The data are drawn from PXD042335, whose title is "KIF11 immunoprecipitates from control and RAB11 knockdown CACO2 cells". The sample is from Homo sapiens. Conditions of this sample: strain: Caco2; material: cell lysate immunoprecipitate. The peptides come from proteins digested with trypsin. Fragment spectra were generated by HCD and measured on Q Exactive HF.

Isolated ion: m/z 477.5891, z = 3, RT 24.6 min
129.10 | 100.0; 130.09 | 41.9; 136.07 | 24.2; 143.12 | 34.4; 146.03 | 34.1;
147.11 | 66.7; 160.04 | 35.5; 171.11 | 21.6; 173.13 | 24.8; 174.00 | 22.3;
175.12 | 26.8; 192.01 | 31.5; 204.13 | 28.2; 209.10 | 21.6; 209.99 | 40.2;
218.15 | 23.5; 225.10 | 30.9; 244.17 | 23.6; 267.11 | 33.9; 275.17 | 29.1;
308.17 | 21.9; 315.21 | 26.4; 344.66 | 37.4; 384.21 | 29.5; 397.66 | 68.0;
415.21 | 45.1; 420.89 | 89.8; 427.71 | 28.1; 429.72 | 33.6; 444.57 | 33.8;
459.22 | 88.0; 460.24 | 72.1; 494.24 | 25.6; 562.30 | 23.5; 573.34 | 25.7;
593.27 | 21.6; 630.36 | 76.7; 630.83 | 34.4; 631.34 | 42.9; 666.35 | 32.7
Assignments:
129.10: y_1-H2O
420.89: y_12^3
630.36: y_7
147.11: y_1
631.34: y_12^2 13C
130.09: y_1-NH3
143.12: a_2
630.83: y_12^2
444.57: y_13^3
429.72: b_8^2
666.35: y_13^2
384.21: y_8^2
275.17: y_3
204.13: y_2
573.34: y_6
494.24: int(HEIN)
562.30: y_11^2
308.17: b_3
171.11: b_2
Assignment: VAHEINHGIGQAGK, 99%
Precursor mass error: +2.0 ppm; Explained intensity: 51%; Bonds covered: 9 of 13; From protein: Suprabasin (SBSN, Q6UWP8); Species: Homo sapiens